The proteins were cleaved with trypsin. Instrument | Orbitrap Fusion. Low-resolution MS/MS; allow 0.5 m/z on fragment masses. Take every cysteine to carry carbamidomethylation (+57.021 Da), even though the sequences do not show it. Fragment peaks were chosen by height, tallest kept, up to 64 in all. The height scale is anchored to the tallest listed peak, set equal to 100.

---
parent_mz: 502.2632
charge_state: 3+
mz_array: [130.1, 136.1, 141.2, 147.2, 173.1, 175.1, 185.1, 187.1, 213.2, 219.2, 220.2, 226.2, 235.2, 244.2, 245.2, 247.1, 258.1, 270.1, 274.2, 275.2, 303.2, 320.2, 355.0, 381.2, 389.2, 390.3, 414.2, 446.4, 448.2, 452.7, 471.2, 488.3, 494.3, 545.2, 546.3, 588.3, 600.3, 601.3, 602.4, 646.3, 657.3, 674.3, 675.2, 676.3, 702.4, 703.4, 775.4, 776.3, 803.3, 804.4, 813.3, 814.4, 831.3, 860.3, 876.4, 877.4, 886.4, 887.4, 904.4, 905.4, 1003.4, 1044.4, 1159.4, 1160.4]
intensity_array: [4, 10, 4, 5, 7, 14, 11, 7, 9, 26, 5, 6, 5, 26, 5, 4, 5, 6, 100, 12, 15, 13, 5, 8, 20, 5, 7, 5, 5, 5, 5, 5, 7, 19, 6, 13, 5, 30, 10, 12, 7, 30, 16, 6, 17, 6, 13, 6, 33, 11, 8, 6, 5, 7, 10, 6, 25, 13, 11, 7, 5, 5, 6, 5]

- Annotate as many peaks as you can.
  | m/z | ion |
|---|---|
| 175.1 | y1+ |
| 274.2 | y2+ |
| 389.2 | y3+ |
| 601.3 | y5+ |
| 702.4 | y6+ |
| 831.3 | y7+ |
| 320.2 | b2+ |
| 488.3 | b4+ |
| 545.2 | b5+ |
| 674.3 | b6+ |
| 803.3 | b7+ |
| 904.4 | b8+ |
| 452.7 | b8++ |
| 1003.4 | b9+ |
| 303.2 | b2-NH3+ |
| 471.2 | b4-NH3+ |
| 886.4 | b8-H2O+ |
| 136.1 | immonium Y |
| 390.3 | y3+ 13C |
| 546.3 | b5+ 13C |
| 602.4 | y5+ 13C |
| 675.2 | b6+ 13C |
| 703.4 | y6+ 13C |
| 804.4 | b7+ 13C |
| 887.4 | b8-H2O+ 13C |
| 905.4 | b8+ 13C |

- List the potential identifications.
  {"YRPAGEETVLDVR": "high"}

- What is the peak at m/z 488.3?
  It is b4+ at m/z 488.3: the first 4 residues (YRPA), charge 1+.

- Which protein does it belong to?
  oligopeptidase A (Tery_4649, Q10VV5), residues 580 to 592.

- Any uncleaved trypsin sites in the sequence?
  None.

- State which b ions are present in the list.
  b2, b4, b5, b6, b7, b8 and b9.